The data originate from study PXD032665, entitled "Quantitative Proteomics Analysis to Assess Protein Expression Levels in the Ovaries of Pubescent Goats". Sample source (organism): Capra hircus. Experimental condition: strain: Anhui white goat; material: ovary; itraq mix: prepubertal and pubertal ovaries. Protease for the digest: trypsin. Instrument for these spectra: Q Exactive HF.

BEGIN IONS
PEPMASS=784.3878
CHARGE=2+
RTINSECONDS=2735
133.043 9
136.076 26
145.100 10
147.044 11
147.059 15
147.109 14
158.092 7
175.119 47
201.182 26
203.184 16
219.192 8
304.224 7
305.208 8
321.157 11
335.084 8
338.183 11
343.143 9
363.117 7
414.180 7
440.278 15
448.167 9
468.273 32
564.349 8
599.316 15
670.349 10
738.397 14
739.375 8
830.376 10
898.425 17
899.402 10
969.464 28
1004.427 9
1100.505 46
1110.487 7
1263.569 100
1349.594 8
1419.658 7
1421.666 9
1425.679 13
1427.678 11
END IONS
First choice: (itraq8)-YMAC(cam)C(pam)LLYR (90%)
Formula: C62[13C]7H110N17[15N]O17S3 | Theoretical neutral mass: 1566.7664 Da | Precursor mass error: -3.4 ppm | Share of listed intensity explained: 53% | Backbone bonds with an ion: 7 of 8 | Neutral mass: 1566.761 Da | Residues whose order the peaks leave open: none
Fragment matches: y1 at 175.119, y8 at 1100.505, b1 at 468.273, y7 at 969.464, Imm-Y at 136.076, y6 at 898.425, a1 at 440.278, b2 at 599.316, y5 at 738.397, y2-NH3 at 321.157, y2 at 338.183, b3 at 670.349, b4 at 830.376, internal-C(cam)C(pam)L at 448.167, b5 at 1004.427, Imm-C(cam) at 133.043, internal-C(cam)C(pam) at 335.084, y4 at 564.349, y1-NH3 at 158.092, internal-MAC(cam) at 363.117